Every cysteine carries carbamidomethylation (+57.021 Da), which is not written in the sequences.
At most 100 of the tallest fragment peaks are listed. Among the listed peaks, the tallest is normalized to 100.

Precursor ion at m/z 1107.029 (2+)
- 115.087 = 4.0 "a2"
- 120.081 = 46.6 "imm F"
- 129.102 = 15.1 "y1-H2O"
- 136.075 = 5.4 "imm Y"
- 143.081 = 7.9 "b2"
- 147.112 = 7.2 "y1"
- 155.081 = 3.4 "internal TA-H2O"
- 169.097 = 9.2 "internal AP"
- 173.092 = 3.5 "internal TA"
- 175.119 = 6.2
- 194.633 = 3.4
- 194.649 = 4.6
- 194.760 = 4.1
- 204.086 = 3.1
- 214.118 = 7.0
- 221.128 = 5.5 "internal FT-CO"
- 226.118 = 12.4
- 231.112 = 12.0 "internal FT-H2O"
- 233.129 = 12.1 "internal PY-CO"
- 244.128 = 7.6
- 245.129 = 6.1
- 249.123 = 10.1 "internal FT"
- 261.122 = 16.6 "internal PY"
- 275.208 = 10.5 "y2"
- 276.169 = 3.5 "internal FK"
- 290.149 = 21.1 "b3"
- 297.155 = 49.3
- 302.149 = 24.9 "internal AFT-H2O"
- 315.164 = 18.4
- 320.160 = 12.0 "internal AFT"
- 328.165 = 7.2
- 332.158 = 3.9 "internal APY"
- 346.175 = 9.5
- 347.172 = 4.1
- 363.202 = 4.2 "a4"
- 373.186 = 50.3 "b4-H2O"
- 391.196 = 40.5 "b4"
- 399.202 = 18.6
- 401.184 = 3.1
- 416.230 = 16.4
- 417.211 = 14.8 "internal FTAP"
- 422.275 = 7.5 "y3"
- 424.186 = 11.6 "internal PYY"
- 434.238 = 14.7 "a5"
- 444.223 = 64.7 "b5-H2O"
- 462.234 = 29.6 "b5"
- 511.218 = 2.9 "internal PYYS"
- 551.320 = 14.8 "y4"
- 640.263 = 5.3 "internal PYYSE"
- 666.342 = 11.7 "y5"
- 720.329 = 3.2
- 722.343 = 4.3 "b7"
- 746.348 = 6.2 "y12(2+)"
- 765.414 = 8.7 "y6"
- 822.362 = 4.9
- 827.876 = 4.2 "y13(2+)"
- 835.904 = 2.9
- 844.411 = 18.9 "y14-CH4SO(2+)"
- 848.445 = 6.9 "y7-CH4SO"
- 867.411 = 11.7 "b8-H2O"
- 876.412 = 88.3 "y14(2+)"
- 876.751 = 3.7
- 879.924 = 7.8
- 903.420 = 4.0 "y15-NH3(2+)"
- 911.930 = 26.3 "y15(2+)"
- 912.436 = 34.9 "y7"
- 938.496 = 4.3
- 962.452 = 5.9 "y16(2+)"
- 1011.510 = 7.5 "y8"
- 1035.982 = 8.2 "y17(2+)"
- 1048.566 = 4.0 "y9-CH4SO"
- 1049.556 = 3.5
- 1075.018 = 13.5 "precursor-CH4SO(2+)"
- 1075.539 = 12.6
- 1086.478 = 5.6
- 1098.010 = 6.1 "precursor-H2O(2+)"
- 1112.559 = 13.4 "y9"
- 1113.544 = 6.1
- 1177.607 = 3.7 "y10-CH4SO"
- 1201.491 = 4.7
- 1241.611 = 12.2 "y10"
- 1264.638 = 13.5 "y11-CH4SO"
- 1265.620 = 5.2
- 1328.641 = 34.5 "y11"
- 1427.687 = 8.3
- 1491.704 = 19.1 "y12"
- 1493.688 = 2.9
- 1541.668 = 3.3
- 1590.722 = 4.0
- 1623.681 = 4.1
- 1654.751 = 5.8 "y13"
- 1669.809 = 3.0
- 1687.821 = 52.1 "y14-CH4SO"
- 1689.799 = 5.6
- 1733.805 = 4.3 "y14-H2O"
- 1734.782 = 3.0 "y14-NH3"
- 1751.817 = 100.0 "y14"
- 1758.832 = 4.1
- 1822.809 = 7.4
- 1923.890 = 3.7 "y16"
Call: AAFTAPYYSETVM[Oxidation]VDEFKK (0.99)
Mods: oxidation on M13
Theoretical neutral mass: 2212.0398 Da
Matched intensity: 78%
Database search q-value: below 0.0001
Protein: Amidohydrolase-related domain-containing protein (Mp_7g01790, A0AAF6BV55)
Residues whose order the peaks leave open: none

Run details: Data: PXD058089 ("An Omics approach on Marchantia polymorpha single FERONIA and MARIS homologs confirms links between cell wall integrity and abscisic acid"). Taxon: Marchantia polymorpha. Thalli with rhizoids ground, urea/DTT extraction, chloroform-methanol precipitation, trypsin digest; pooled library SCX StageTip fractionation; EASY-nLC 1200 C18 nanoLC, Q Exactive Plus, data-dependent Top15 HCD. Conditions of this sample: run type: fraction series; material: thallus with rhizoids; pooled conditions: Tak-1, Tak-2, Mpfer-1, Mpmri-1; extract: strong cation exchange fractionation; fraction: SCX fraction 8. Enzyme used for proteolysis: trypsin. Run on Q Exactive Plus, fragmented with HCD.